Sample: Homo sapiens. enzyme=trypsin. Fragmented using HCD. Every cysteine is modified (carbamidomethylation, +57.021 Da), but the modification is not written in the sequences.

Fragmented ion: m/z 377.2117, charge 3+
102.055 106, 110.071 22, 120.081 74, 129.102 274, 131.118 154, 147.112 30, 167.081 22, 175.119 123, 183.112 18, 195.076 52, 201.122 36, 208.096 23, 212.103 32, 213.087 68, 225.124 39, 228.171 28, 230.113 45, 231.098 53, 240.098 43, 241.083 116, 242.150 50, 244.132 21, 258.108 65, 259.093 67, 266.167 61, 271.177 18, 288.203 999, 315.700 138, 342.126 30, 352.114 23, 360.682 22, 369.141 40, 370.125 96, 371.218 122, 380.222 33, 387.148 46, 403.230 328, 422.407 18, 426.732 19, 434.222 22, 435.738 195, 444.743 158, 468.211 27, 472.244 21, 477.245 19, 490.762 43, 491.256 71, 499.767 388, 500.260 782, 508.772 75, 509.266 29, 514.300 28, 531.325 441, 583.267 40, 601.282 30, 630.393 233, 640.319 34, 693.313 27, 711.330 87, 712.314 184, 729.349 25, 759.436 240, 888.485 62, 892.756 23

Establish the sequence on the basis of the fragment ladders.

For the precursor at m/z 377.2117 in charge state 3+, the neutral mass is 1128.613 Da.

Series: y; read from: C-terminus; start: water plus a proton (19.018):
y1 175.119: +156.101 = R
y2 288.203: +113.084 = L/I
y3 403.230: +115.027 = D
y4 531.325: +128.095 = K
y5 630.393: +99.068 = V
y6 759.436: +129.043 = E
y7 888.485: +129.049 = E
What remains between the final y ion and the whole peptide (MH+)? 241.14 = a gap, perhaps L/I + Q

That gives [241.14 Da]EEVKDLR; these steps do not settle the rest. L stands for leucine or isoleucine, which have the same mass.

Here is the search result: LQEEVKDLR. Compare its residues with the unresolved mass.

The gap of 241.14 is LQ, calculated 241.143.
Total: 1128.614 Da calculated, 1128.613 Da from the precursor.

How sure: 0.99
Explained peaks: 102.055 is immonium E; 175.119 is y1; 225.124 is b2-NH3; 228.171 is int VK; 230.113 is int QE-CO; 231.098 is int EE-CO; 240.098 is int QE-H2O; 241.083 is int EE-H2O; 242.150 is b2; 258.108 is int QE; 259.093 is int EE; 266.167 is y4(2+); 271.177 is y2-NH3; 288.203 is y2; 315.700 is y5(2+); 369.141 is int QEE-H2O; 371.218 is y6-H2O(2+); 380.222 is y6(2+); 387.148 is int QEE; 403.230 is y3; 435.738 is y7-H2O(2+); 444.743 is y7(2+); 472.244 is int EVKD; 499.767 is y8-H2O(2+); 500.260 is y8-NH3(2+); 508.772 is y8(2+); 514.300 is y4-NH3; 531.325 is y4; 630.393 is y5; 759.436 is y6; 888.485 is y7